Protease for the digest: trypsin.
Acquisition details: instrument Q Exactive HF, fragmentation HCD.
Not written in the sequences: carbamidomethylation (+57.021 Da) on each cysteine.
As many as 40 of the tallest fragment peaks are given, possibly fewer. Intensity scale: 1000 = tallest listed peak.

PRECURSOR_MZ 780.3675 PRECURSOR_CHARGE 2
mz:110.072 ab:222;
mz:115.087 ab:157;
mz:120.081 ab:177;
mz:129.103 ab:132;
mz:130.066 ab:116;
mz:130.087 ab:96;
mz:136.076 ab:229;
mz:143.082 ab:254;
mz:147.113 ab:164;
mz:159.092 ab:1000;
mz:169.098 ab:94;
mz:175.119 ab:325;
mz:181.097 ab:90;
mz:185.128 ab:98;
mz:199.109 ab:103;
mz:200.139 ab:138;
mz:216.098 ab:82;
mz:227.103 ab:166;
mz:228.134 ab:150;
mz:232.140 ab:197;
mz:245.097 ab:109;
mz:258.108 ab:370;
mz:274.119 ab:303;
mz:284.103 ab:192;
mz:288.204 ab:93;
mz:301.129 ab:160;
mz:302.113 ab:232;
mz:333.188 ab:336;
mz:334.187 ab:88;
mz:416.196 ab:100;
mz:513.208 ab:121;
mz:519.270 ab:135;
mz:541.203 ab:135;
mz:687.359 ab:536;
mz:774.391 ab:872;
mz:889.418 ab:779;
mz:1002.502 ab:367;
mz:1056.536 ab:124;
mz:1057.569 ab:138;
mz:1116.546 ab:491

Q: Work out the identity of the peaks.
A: 115.087 a2, 143.082 b2, 159.092 W immonium, 169.098 int PA, 175.119 y1, 200.139 int NL-CO, 228.134 int NL, 232.140 y2, 258.108 b3, 274.119 int DW-CO, 301.129 int WN, 302.113 int DW, 333.188 y3, 416.196 int AWTG, 519.270 y4, 541.203 b5-NH3, 687.359 y6, 774.391 y7, 889.418 y8, 1002.502 y9, 1116.546 y10

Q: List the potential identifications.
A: AADWNLDSPAWTGR (99%)

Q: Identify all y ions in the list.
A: y1, y2, y3, y4, y6, y7, y8, y9 and y10.

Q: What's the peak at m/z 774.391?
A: m/z 774.391 is labelled y7, which refers to the last 7 residues (SPAWTGR), charge 1+.

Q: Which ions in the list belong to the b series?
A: b2 and b3.

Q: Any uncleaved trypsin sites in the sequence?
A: No site was missed.